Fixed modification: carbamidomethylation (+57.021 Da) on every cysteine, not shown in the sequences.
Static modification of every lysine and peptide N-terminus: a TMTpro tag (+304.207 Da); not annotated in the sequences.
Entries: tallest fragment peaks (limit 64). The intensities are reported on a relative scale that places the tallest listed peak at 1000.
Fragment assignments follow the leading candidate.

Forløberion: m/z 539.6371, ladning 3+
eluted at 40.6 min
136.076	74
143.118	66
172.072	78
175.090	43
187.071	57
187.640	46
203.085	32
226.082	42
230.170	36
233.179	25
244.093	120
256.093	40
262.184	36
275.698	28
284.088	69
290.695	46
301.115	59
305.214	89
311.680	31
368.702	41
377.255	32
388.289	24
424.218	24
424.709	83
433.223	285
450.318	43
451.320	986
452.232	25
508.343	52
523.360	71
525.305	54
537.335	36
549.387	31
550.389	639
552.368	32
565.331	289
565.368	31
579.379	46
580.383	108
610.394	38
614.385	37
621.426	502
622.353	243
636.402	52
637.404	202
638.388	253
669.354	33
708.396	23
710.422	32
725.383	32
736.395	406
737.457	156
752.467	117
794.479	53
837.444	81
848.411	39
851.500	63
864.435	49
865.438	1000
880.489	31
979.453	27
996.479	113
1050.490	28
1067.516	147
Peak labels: 451.320 (y1 +K), 550.389 (y2 +V), 275.698 (y2^2), 621.426 (y3 +A), 752.467 (y4 +M), 565.331 (b2 +PY), 622.353 (b3 +G), 736.395 (b4 +N), 865.438 (b5 +E), 996.479 (b6 +M), 1067.516 (b7 +A), 848.411 (b5-NH3), 979.453 (b6-NH3), 1050.490 (b7-NH3), 537.335 (a2), 708.396 (a4), 837.444 (a5), 172.072 (int. GN), 175.090 (int. MA-CO), 203.085 (int. MA), 226.082 (int. NE-H2O), 244.093 (int. NE), 301.115 (int. GNE), 136.076 (Imm-Y), 305.214 (intact tag)
Likeliest peptide: PYGNEMAVK, probability 99%
Modifications: only the fixed ones; Bond coverage: 7 of 8; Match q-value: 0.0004; Protein match: Adenylosuccinate lyase (Adsl, P54822); Taxon: Mus musculus; Observed mass: 1615.889 Da; Stretches of unproven order: P1-Y2

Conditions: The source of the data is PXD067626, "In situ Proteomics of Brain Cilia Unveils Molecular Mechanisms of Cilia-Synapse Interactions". organism=Mus musculus. Sample details: extract: streptavidin-enriched biotinylated proteins; fraction: fraction 6. The enzyme used for digestion was trypsin. Fragmentation was done with HCD.